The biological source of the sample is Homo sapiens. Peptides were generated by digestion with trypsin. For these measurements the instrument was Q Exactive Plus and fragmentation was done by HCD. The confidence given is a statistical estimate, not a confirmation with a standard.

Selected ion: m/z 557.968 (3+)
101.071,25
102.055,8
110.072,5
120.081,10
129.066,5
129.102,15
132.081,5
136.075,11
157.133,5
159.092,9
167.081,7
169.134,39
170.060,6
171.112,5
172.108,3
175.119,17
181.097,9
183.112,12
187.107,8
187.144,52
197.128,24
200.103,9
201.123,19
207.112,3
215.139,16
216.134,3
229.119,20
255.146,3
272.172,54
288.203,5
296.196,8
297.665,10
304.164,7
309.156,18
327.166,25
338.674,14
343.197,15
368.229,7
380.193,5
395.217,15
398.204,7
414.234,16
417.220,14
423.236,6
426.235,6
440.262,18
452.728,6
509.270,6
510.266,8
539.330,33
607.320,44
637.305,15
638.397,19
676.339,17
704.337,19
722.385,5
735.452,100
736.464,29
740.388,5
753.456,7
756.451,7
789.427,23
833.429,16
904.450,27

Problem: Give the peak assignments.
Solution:
y1 +R	175.119
y2 +P	272.172
y5 +VVS(+79.97)	637.305
y7 +PV	833.429
y7^2	417.220
b2 +TI	215.139
b3 +Q	343.197
b4 +A	414.234
b7 +PTQ	740.388
y2-NH3	255.146
y4-H3PO4	440.262
y5-H3PO4	539.330
y6-H3PO4	638.397
y7-H3PO4	735.452
y7-H3PO4^2	368.229
b2-H2O	197.128
b7-H2O	722.385
a2	187.144
int(QA-CO)	172.108
int(QA)	200.103
int(VPV)	296.196
int(PTQ-H2O)	309.156
int(PTQ)	327.166
int(QAPT)	398.204
int(PTQV)	426.235
imm(Q)	101.071

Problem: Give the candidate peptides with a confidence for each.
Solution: TIQAPTQVPVVVS(+79.97)PR - firm

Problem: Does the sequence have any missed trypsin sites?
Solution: No missed sites.

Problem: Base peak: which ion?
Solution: The ion y7-H3PO4 gives the peak at m/z 735.452; it corresponds to the last 7 residues (PVVVSPR), charge 1+ after loss of phosphoric acid.